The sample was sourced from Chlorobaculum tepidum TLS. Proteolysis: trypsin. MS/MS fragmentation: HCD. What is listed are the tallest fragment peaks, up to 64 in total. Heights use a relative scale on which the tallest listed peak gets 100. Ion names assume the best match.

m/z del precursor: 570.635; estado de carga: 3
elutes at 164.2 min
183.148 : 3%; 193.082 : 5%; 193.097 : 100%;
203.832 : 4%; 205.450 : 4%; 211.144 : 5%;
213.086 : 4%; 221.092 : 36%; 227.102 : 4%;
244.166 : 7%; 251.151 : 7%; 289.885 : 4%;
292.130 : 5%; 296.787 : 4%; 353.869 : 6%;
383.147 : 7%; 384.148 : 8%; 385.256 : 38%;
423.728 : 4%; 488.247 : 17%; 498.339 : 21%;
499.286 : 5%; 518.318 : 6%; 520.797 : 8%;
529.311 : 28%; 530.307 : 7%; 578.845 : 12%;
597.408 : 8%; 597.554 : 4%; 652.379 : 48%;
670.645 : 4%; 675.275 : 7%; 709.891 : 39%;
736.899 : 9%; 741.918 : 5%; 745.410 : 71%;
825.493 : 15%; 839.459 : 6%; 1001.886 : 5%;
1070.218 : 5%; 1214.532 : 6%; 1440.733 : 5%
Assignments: no ion series assigned
Likeliest peptide: no confident match